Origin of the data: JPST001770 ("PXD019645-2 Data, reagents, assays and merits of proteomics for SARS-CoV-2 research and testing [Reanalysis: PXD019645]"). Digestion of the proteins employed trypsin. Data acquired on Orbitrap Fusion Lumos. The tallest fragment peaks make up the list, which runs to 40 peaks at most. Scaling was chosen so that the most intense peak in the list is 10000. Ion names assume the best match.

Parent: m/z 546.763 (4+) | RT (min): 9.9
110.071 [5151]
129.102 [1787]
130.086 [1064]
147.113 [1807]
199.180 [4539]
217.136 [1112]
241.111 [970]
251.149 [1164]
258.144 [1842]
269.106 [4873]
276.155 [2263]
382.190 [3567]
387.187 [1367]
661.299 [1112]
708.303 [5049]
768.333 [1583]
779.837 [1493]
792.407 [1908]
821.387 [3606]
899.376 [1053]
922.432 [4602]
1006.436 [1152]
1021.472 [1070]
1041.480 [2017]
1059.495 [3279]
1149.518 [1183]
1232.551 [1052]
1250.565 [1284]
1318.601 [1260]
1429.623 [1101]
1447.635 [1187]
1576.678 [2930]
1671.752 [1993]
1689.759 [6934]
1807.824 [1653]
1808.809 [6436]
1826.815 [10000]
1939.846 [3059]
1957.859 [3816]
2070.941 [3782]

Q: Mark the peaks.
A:
- immonium H, 110.071
- y1-H2O, 129.102
- y1-NH3, 130.086
- y1, 147.113
- a2, 199.180
- int(MH-CO), 241.111
- int(HL), 251.149
- y2-H2O, 258.144
- int(MH), 269.106
- y2, 276.155
- int(LMH), 382.190
- y3-H2O, 387.187
- y6, 708.303
- y13-H2O(2+), 779.837
- y7, 821.387
- y8, 922.432
- y9-H2O, 1041.480
- y9, 1059.495
- y11, 1318.601
- y12-H2O, 1429.623
- y12, 1447.635
- y13, 1576.678
- y14-H2O, 1671.752
- y14, 1689.759
- y15-H2O, 1808.809
- y15, 1826.815
- y16-H2O, 1939.846
- y16, 1957.859
- y17, 2070.941

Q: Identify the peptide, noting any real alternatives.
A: LLMHLEEMQHTISTDEEK (99%)